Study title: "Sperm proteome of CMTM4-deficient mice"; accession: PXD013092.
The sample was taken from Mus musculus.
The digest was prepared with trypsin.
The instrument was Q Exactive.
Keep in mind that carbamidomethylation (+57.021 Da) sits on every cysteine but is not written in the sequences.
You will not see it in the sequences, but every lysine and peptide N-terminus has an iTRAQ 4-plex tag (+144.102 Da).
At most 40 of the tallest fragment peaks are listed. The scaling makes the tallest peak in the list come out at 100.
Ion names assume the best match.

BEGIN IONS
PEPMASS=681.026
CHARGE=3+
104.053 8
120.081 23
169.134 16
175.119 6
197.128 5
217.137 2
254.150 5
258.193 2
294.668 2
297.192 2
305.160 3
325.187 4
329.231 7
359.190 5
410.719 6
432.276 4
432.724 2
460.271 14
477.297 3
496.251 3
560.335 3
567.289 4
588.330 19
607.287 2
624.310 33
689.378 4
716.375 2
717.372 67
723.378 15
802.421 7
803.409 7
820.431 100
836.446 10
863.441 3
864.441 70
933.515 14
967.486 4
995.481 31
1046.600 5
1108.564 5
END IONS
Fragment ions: 175.119: y(1), 496.251: y(4), 567.289: y(5), 624.310: y(6), 723.378: y(7), 820.431: y(8), 410.719: y(8)²⁺, 933.515: y(9), 1046.600: y(10), 258.193: b(1), 329.231: b(2), 460.271: b(3), 588.330: b(4), 717.372: b(5), 864.441: b(6), 995.481: b(7), 1108.564: b(8), 305.160: y(2)-NH3, 607.287: y(6)-NH3, 802.421: y(8)-H2O, 803.409: y(8)-NH3, 432.276: a(3), 560.335: a(4), 689.378: a(5), 836.446: a(6), 967.486: a(7), 169.134: PV-CO internal, 197.128: PV internal, 254.150: PVG internal, 325.187: PVGA internal, 104.053: imm. M, 120.081: imm. F
Best candidate: LAMQEFMILPVGASSFR
Match probability: 99%
Explained intensity: 96%; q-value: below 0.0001